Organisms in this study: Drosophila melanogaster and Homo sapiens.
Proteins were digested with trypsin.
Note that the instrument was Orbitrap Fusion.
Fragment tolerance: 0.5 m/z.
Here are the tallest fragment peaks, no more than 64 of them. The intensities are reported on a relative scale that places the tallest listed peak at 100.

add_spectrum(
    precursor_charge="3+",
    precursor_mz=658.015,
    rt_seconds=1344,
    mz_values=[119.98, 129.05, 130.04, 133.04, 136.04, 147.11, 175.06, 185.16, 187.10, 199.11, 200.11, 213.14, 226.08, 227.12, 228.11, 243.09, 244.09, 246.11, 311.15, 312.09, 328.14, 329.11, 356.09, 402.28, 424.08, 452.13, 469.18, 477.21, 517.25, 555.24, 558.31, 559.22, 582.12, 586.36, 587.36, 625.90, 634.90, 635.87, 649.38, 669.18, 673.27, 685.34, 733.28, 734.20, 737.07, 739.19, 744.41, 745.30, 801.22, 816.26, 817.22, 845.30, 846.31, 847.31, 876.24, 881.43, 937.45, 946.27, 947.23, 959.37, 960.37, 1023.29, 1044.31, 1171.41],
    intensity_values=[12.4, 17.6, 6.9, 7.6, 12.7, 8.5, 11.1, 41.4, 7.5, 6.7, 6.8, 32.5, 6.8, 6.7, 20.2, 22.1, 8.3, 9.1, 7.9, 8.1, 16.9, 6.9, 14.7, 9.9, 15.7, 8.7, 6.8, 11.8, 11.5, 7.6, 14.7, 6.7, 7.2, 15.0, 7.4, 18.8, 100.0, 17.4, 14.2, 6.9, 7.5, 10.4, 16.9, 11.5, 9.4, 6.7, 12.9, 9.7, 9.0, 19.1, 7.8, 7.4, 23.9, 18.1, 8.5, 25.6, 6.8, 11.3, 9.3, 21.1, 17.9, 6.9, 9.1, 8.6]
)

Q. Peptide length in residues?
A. 17 residues.

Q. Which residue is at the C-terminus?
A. R (arginine).

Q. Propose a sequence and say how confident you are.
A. {"LVVQYTPPQTTADFVHR": "almost certain"}

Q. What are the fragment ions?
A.
y11(2+) 634.90
a2 185.16
b2 213.14
y11-H2O(2+) 625.90
y10(2+) or b5-NH3 586.36
y4 558.31
y6 744.41
Imm-Y 136.04
Imm-F 119.98
y8 946.27
y1 175.06
y12(2+) 685.34
y10 1171.41
y2 or b3 312.09
b10-H2O(2+) 555.24
y5 673.27
y7 845.30
y4 iso1 559.22

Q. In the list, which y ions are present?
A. y1, y4, y5, y6, y7, y8, y10, y11 and y12.